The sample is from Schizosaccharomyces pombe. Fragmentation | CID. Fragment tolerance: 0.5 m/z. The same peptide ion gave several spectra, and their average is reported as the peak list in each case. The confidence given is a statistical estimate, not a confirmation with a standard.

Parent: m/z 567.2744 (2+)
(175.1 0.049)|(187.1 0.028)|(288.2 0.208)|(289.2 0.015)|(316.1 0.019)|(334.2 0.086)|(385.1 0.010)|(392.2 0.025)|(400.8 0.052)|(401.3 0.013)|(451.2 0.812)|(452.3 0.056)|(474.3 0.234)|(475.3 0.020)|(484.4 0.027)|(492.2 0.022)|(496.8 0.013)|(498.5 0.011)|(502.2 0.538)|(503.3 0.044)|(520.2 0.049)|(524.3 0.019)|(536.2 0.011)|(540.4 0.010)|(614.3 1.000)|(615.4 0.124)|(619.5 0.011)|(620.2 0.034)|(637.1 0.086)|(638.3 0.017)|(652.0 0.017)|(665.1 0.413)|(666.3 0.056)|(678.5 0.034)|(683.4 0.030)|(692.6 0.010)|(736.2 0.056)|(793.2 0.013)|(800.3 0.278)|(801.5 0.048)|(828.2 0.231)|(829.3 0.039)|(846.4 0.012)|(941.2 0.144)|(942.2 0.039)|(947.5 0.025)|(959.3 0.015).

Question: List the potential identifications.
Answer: EGFWYYLR
Assignment confidence: 0.99
Competing matches: none close

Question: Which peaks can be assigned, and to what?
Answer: 175.1 y1, 288.2 y2, 451.2 y3, 614.3 y4, 800.3 y5, 400.8 y5(2+), 947.5 y6, 474.3 y6(2+), 187.1 b2, 334.2 b3, 520.2 b4, 683.4 b5, 502.2 b4-18, 828.2 b6-18, 492.2 a4, 452.3 y3 13C, 503.3 b4-18 13C, 615.4 y4 13C, 829.3 b6-18 13C

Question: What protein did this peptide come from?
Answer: Protein kes1 (kes1, O74178), residues 381 to 388.

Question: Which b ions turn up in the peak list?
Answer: b2, b3, b4 and b5.